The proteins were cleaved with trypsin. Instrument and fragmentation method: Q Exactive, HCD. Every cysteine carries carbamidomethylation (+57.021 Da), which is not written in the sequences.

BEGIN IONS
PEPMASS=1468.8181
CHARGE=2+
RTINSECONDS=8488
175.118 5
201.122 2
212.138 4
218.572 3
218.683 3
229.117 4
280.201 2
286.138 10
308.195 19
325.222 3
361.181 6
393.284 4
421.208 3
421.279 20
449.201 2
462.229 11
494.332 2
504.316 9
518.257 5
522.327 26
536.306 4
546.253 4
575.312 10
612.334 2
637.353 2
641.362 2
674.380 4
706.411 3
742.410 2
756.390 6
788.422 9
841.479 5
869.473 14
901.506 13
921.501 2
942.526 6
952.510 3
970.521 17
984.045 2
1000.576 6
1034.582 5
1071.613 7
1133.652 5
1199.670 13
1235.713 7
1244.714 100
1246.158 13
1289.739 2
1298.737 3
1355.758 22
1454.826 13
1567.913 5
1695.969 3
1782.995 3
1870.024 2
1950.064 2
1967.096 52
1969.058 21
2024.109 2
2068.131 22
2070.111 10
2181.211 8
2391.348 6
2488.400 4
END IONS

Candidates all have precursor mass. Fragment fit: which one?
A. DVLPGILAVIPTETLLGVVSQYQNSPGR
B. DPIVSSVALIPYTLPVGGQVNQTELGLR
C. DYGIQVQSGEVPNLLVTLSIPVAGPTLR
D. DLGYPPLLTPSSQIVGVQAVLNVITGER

DLGYPPLLTPSSQIVGVQAVLNVITGER, labeled D. Ion types: b and y; matched: 1 for A, 2 for B, 4 for C and 31 for D.

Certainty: 90%
Assigned peaks: 175.118 (y1), 201.122 (a2), 229.117 (b2), 286.138 (b3), 308.195 (PPL internal), 361.181 (y3), 421.208 (a4), 421.279 (PPLL internal), 449.201 (b4), 462.229 (y4), 518.257 (a5), 522.327 (PPLLT internal), 546.253 (b5), 575.312 (y5), 612.334 (PSSQIV internal), 674.380 (y6), 756.390 (b7), 788.422 (y7), 841.479 (a8), 869.473 (b8), 901.506 (y8), 942.526 (a9), 952.510 (b9-H2O), 970.521 (b9), 984.045 (y19 2+), 1000.576 (y9), 1071.613 (y10), 1199.670 (y11), 1244.714 (y24 2+), 1298.737 (y12), 1355.758 (y13), 1454.826 (y14), 1567.913 (y15), 1695.969 (y16), 1782.995 (y17), 1870.024 (y18), 1950.064 (y19-NH3), 1967.096 (y19), 2068.131 (y20), 2181.211 (y21), 2391.348 (y23), 2488.400 (y24)